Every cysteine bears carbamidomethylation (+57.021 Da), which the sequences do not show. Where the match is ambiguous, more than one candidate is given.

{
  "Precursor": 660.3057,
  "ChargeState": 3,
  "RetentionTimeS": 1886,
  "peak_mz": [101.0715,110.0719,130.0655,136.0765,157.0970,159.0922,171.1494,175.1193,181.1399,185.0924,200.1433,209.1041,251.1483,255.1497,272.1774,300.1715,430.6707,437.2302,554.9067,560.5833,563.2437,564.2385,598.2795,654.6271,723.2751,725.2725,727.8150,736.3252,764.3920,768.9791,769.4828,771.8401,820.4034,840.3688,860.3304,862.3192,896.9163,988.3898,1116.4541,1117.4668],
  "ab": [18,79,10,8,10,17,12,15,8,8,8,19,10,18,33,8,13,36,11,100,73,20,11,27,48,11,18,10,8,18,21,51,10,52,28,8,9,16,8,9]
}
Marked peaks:
y1 175.1193
y4 563.2437
y5 723.2751
y6 860.3304
y6++ 430.6707
y7 988.3898
y8 1116.4541
y11++ 736.3252
y12++ 771.8401
y13++ 840.3688
y13+++ 560.5833
y14++ 896.9163
y14+++ 598.2795
b2 300.1715
b3 437.2302
b6 764.3920
y11-NH3++ 727.8150
a2 272.1774
p-NH3+++ 654.6271
HA internal 209.1041
LH internal 251.1483
immonium Q 101.0715
immonium H 110.0719
immonium W 159.0922
y8 isotope 1117.4668
Leading candidate: WLHAQQVQQHCPMCR (99%)
Modified residues: only the fixed ones | Formula: C83H127N29O22S3 | Monoisotopic mass: 1977.8873 Da | Mass error: +4.0 ppm | Bonds covered: 11 of 14 | Source protein: Anaphase-promoting complex subunit 11 (ANAPC11, Q9NYG5) | Location: 63-77 | Species: Homo sapiens | Precursor neutral mass: 1977.895 Da

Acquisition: The specimen is from Homo sapiens. Experimental condition: extract: whole proteome; method: triplex SILAC (light/medium/heavy), basic reversed-phase fractionation, Q Exactive; silac mix: light DMSO, medium lenalidomide 1 uM, heavy lenalidomide 10 uM; fraction: 12. The sample was digested using trypsin. Frag. method: HCD.